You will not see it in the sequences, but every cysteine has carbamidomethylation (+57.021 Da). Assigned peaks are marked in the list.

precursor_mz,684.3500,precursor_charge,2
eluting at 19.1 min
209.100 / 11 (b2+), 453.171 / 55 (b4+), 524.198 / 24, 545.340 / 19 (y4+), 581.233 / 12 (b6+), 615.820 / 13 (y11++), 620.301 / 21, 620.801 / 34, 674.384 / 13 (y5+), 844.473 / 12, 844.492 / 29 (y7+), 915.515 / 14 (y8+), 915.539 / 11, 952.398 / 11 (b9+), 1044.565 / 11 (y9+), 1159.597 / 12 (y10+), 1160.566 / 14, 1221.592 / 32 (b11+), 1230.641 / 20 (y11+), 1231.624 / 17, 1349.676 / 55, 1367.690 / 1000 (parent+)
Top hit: HADEAGLEEIRK
Reliability: 99%
Backbone bonds with an ion: 10 of 11
Source protein: GntR-family transcriptional regulator (CCNA_00824, A0A0H3C5M5)
Position in protein: 119-130
Taxon: Caulobacter vibrioides
Observed mass: 1366.685 Da

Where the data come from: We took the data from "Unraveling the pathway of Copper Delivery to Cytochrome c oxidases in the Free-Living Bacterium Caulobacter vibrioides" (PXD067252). organism=Caulobacter vibrioides NA1000. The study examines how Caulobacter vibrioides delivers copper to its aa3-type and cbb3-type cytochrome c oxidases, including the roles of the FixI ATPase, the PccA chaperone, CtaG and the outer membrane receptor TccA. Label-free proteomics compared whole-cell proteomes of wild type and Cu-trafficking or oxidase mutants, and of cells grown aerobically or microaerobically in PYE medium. Experimental condition: strain: NA1000; material: whole cells. Proteolysis: trypsin. Measurements were performed with timsTOF Pro as the instrument.